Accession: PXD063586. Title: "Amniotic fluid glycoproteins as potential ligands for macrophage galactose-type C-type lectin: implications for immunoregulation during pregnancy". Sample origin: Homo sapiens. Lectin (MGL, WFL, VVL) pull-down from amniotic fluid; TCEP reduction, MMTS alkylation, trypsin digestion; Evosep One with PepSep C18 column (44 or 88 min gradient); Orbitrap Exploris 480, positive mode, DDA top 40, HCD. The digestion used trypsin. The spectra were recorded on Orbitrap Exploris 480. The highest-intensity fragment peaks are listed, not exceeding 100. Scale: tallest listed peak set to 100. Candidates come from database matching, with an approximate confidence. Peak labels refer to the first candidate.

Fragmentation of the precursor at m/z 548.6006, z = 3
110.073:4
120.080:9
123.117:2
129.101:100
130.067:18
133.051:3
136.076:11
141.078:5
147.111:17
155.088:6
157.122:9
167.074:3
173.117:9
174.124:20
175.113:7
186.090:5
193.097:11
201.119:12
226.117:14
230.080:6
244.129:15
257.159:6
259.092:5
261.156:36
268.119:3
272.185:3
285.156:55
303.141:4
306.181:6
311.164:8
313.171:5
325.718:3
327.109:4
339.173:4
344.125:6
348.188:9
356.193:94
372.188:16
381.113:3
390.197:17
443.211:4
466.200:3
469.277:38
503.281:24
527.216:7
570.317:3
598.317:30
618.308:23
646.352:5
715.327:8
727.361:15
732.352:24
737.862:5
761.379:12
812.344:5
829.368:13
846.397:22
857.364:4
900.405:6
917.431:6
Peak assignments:
- 147.111: y1
- 261.156: y2
- 390.197: y3
- 503.281: y4
- 618.308: y5
- 732.352: y6
- 846.397: y7
- 917.431: y8
- 285.156: b2
- 356.193: b3
- 469.277: b4
- 598.317: b5
- 727.361: b6
- 244.129: y2-NH3
- 372.188: y3-H2O
- 715.327: y6-NH3
- 829.368: y7-NH3
- 900.405: y8-NH3
- 129.101: a1
- 257.159: a2
- 259.092: int(EE)
- 443.211: int(ALEE)
Candidate: (cam)-VQALEEANNDLENK
Conf.: more likely than not, 75%
Alternatives: n/a
Measured neutral mass: 1642.780 Da